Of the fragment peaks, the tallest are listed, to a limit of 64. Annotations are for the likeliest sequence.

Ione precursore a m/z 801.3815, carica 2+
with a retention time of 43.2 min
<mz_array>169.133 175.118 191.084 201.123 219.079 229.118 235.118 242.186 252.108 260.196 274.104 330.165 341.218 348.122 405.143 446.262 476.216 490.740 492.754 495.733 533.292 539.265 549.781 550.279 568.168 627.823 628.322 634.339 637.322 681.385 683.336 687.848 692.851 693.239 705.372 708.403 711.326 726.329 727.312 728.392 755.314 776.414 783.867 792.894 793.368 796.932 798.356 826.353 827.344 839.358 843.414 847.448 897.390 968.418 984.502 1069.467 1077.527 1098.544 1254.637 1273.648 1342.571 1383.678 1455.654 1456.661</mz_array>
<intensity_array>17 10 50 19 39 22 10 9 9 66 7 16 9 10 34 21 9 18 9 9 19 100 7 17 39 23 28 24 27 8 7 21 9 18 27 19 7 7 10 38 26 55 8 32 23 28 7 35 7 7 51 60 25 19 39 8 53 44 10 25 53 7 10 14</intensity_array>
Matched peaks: 260.196 [y2+] | 446.262 [y4+] | 533.292 [y5+] | 634.339 [y6+] | 705.372 [y7+] | 776.414 [y8+] | 847.448 [y9+] | 984.502 [y10+] | 492.754 [y10++] | 1098.544 [y11+] | 549.781 [y11++] | 1254.637 [y13+] | 627.823 [y13++] | 1383.678 [y14+] | 219.079 [b2+] | 348.122 [b3+] | 405.143 [b4+] | 755.314 [b7+] | 826.353 [b8+] | 897.390 [b9+] | 968.418 [b10+] | 1069.467 [b11+] | 1342.571 [b14+] | 1455.654 [b15+] | 242.186 [y2-H2O+] | 683.336 [y14-H2O++] | 191.084 [a2+] | 727.312 [a7+] | 798.356 [a8+] | 252.108 [int. NH] | 274.104 [int. SGE] | 628.322 [y13++ M+1] | 1456.661 [b15+ M+1]
Top hit: SMEGVNHAAATSGEIK
Probability: 99%
PTMs: none; Elemental formula: C65H108N20O25S; Precursor error: -1.9 ppm; Observed mass: 1600.748 Da

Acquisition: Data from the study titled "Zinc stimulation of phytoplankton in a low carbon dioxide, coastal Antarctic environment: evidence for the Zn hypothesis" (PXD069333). Shipboard incubation experiments with natural coastal Antarctic phytoplankton communities tested whether zinc, iron and vitamin B12 limit growth. Seawater was amended with iron, zinc, B12, combinations, or the iron chelator desferrioxamine B, and the biomass was analysed by metaproteomics to detect zinc and iron stress proteins. Sample details: organism: marine phytoplankton community (marine metagenome); material: seawater particulate biomass on GFF filter; setting: coastal Antarctic surface ocean, shipboard incubation. Proteins were proteolysed with trypsin. Acquired on Orbitrap Fusion.